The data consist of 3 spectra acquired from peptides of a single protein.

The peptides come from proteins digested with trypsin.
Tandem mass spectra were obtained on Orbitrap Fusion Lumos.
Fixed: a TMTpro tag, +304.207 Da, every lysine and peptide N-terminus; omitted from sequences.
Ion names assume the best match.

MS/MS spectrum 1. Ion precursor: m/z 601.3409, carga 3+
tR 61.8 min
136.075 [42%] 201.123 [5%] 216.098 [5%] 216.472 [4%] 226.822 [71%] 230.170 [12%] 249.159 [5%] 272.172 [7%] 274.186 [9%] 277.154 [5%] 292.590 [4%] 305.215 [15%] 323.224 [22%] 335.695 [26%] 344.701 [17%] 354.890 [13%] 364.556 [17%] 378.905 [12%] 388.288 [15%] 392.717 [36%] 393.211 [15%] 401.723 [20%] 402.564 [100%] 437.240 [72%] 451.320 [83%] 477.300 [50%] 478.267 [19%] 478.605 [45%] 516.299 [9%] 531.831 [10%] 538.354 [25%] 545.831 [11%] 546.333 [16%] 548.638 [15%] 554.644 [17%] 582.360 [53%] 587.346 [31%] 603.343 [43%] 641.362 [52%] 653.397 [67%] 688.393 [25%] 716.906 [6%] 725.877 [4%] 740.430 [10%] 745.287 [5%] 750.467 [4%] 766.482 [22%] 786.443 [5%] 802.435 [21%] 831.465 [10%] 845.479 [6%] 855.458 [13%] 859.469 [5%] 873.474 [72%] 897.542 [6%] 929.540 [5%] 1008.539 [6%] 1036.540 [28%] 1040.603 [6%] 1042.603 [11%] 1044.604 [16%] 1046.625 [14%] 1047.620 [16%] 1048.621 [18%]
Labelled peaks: 451.320 [y1+] | 582.360 [y2+] | 653.397 [y3+] | 766.482 [y4+] | 929.540 [y5+] | 587.346 [b3+] | 688.393 [b4+] | 802.435 [b5+] | 873.474 [b6+] | 1036.540 [b7+] | 855.458 [b6-H2O+] | 845.479 [a6+] | 1008.539 [a7+] | 136.075 [imm Y] | 305.215 [whole tag]
Top hit: PANTNAYIAMK
Confidence: confident, 99%

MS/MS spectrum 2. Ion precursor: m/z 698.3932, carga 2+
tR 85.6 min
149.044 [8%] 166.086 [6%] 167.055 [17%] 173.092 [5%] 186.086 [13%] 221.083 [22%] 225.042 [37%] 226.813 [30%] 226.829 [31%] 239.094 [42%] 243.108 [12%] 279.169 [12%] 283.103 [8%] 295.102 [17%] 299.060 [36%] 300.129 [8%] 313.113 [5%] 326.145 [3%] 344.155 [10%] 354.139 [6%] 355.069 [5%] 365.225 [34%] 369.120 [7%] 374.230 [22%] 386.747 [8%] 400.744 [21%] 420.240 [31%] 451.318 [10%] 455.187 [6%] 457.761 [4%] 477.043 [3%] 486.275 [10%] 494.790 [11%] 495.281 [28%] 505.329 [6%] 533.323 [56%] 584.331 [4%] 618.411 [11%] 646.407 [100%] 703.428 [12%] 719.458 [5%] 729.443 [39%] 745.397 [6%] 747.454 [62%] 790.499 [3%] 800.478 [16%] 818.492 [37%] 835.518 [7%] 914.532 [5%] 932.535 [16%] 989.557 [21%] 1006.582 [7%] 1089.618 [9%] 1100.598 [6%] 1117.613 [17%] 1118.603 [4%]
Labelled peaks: 166.086 [y1+] | 279.169 [y2+] | 420.240 [b1+] | 533.323 [b2+] | 646.407 [b3+] | 747.454 [b4+] | 818.492 [b5+] | 932.535 [b6+] | 989.557 [b7+] | 1117.613 [b8+] | 729.443 [b4-H2O+] | 800.478 [b5-H2O+] | 914.532 [b6-H2O+] | 505.329 [a2+] | 618.411 [a3+] | 719.458 [a4+] | 790.499 [a5+] | 1089.618 [a8+] | 173.092 [int(TA)] | 186.086 [int(AN)] | 243.108 [int(ANG)] | 300.129 [int(NGQ)] | 344.155 [int(TANG)]
Top hit: DLLTANGQIF
Confidence: confident, 99%

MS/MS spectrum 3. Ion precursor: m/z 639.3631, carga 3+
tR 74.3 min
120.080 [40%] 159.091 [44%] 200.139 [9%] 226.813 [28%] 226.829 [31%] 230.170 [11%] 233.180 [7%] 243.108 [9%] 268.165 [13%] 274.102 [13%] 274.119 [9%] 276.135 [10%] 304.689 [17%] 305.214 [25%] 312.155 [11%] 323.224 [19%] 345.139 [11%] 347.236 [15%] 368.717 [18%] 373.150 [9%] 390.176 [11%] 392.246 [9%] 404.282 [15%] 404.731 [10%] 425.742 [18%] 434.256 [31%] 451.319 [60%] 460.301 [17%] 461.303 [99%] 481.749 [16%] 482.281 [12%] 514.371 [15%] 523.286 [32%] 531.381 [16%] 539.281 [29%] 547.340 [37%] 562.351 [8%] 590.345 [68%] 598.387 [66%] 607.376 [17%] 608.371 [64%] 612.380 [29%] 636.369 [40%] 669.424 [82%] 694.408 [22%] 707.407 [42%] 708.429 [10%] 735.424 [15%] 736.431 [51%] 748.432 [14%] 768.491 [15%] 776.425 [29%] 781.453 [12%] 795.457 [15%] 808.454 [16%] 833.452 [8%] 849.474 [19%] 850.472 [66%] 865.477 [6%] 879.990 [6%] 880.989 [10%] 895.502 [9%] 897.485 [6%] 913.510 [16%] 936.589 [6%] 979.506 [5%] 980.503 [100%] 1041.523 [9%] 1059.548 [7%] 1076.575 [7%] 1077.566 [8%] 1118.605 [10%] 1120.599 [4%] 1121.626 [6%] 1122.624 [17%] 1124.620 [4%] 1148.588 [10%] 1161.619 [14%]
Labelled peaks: 451.319 [y1+] | 598.387 [y2+] | 669.424 [y3+] | 768.491 [y4+] | 936.589 [y6+] | 392.246 [b1+] | 523.286 [b2+] | 636.369 [b3+] | 707.407 [b4+] | 808.454 [b5+] | 865.477 [b6+] | 980.503 [b7+] | 1148.588 [b9+] | 1059.548 [b8-H2O+] | 608.371 [a3+] | 1120.599 [a9+] | 268.165 [int(PAV)] | 274.102 [int(TGD)] | 345.139 [int(ATGD)] | 120.080 [imm F] | 305.214 [whole tag]
Top hit: SMIATGDPAVAFK
Confidence: confident, 99%

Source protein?
Malate dehydrogenase (mdh, P61973).

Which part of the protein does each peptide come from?
SMIATGDPAVAFK (69-81), DLLTANGQIF (102-111), PANTNAYIAMK (134-144).

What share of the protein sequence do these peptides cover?
10% of the sequence (34 out of 335 residues).